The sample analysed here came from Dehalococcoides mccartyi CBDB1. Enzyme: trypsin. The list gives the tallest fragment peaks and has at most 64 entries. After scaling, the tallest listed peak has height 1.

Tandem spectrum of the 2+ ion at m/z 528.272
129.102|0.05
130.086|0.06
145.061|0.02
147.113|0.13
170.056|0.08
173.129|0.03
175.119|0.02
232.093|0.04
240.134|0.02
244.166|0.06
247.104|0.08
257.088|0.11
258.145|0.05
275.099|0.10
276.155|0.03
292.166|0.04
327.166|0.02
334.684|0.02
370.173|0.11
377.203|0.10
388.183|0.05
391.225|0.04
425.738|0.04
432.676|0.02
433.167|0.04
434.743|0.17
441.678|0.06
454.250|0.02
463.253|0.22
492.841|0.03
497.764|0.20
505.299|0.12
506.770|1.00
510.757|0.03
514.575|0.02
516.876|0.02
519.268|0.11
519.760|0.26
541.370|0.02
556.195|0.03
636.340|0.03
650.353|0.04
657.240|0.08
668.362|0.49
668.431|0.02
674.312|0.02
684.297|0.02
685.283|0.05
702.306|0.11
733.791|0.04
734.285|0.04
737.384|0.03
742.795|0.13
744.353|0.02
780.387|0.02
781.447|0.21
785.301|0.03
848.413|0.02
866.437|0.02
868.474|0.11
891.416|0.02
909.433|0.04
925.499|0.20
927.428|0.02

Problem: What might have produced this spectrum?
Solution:
1. (+43.01)-SGSIYKTEK: 90%

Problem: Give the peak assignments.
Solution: 147.11 y(1)+; 276.16 y(2)+; 377.20 y(3)+; 505.30 y(4)+; 668.36 y(5)+; 334.68 y(5)++; 781.45 y(6)+; 391.23 y(6)++; 868.47 y(7)+; 434.74 y(7)++; 925.50 y(8)+; 463.25 y(8)++; 275.10 b(3)+; 388.18 b(4)+; 780.39 b(7)+; 909.43 b(8)+; 129.10 y(1)-H2O+; 130.09 y(1)-NH3+; 258.15 y(2)-H2O+; 650.35 y(5)-H2O+; 425.74 y(7)-H2O++; 454.25 y(8)-H2O++; 170.06 b(2)-H2O+; 257.09 b(3)-H2O+; 370.17 b(4)-H2O+; 891.42 b(8)-H2O+; 247.10 a(3)+; 519.27 precursor-H2O++; 519.76 precursor-NH3++; 145.06 int GS; 292.17 int YK

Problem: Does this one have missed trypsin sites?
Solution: Missed cleavage count: 1; located after K6.

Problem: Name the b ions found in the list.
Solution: b3, b4, b7 and b8.